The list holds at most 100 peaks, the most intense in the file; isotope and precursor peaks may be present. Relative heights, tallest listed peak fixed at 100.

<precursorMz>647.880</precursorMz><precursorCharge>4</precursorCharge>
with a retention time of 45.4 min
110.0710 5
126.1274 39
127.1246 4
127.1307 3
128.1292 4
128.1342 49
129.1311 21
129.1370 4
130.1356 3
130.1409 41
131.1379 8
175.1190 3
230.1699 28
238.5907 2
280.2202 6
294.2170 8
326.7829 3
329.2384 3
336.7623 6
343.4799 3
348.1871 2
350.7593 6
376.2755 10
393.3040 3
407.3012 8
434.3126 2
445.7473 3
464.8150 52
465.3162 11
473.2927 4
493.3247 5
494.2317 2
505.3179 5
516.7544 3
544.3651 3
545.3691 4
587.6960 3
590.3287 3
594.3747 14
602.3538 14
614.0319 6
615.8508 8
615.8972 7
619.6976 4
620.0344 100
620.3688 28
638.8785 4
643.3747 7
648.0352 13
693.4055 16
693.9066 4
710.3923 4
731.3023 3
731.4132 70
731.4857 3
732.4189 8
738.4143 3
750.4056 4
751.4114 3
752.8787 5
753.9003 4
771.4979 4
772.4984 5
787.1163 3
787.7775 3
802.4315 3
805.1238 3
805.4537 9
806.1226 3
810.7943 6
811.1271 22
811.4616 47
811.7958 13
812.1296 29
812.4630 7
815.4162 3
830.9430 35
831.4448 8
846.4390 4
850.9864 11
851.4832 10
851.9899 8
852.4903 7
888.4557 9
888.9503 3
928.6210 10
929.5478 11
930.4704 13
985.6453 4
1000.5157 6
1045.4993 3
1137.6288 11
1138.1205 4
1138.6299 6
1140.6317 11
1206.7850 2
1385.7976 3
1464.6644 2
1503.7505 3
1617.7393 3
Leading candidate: (tmt)-K(tmt)LLDGPSTDK(tmt)DPEEK(tmt) (high, 99%)
Mods: a TMT 6/10/11-plex tag on the N-terminus, a TMT 6/10/11-plex tag on K1, a TMT 6/10/11-plex tag on K10 and a TMT 6/10/11-plex tag on K15
Calculated mass: 2587.4880 Da
Explained intensity: 63%
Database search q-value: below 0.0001
From protein: Transcription elongation factor A1 (TCEA1, A0ABI7Y3J7)
Measured neutral mass: 2587.491 Da
Order taken from the database: T8-D9, P12-E13
Assigned peaks: 126.1274: reporter; 127.1246: reporter; 127.1307: reporter; 128.1292: reporter; 128.1342: reporter; 129.1311: reporter; 129.1370: reporter; 130.1356: reporter; 130.1409: reporter; 131.1379: reporter; 230.1699: cleaved tag; 294.2170: b1(2+); 350.7593: b2(2+); 376.2755: y1; 407.3012: b3(2+); 464.8150: b4(2+); 465.3162: b4(2+)+i; 473.2927: DK(tmt) internal; 493.3247: b5(2+); 505.3179: y2; 602.3538: y6(2+); 620.0344: b11(3+); 620.3688: b11(3+)+i; 643.3747: parent-18(4+); 693.4055: b9(2+); 693.9066: b9(2+)+i; 710.3923: y8(2+); 731.4132: y4; 732.4189: y4+i; 738.4143: b14(3+); 753.9003: y9(2+); 802.4315: y10(2+); 830.9430: y11(2+); 831.4448: y11(2+)+i; 846.4390: y5; 888.4557: y12(2+); 888.9503: y12(2+)+i; 928.6210: b4; 929.5478: b11(2+); 985.6453: b5; 1385.7976: b9

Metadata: The sample was taken from Felis catus. Conditions of this sample: material: kidney medulla. Digestion protease: trypsin. The experiment used Orbitrap Fusion Lumos as its mass spectrometer.